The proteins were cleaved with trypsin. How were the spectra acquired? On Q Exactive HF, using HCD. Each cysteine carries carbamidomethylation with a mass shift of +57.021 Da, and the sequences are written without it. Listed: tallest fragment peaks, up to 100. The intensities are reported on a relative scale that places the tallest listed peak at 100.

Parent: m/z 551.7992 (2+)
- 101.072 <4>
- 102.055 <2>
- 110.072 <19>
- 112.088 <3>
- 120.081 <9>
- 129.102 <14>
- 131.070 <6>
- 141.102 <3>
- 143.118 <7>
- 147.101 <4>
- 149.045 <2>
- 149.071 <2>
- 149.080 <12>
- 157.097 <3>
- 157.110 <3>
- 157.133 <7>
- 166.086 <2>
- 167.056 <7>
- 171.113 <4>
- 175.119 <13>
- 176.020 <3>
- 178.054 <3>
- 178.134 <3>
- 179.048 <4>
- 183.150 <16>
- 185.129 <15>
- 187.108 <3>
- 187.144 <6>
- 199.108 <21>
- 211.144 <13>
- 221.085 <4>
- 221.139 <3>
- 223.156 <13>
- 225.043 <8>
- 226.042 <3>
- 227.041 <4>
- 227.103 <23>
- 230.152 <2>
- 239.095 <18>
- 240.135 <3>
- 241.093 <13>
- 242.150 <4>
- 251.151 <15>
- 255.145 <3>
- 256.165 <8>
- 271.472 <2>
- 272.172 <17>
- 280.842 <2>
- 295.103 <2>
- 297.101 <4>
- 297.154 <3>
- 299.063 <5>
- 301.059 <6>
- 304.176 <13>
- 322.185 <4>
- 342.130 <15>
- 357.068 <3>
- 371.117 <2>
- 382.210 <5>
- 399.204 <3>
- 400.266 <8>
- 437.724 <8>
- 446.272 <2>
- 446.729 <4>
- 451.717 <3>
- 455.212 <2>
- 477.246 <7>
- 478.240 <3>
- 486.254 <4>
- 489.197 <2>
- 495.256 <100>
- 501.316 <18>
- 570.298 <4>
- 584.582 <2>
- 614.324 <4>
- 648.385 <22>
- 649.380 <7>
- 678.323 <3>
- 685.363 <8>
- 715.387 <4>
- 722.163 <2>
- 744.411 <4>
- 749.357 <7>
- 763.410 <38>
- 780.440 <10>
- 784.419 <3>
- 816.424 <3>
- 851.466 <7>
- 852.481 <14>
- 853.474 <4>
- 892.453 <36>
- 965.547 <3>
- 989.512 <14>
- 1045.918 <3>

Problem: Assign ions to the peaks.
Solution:
- 175.119: y1
- 272.172: y2
- 400.266: y3
- 501.316: y4
- 648.385: y5
- 763.410: y6
- 382.210: y6++
- 892.453: y7
- 446.729: y7++
- 989.512: y8
- 495.256: y8++
- 211.144: b2
- 455.212: b4
- 157.110: y1-H2O
- 255.145: y2-NH3
- 437.724: y7-H2O++
- 486.254: y8-H2O++
- 183.150: a2
- 199.108: internal PE-CO
- 227.103: internal PE
- 230.152: internal TK
- 342.130: internal PED
- 489.197: internal PEDF
- 102.055: imm. E
- 112.088: imm. R-NH3
- 120.081: imm. F

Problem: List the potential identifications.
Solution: LPEDFTKPR
Estimated probability: 0.99
Other possibilities: -

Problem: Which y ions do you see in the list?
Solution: y1, y2, y3, y4, y5, y6, y7 and y8.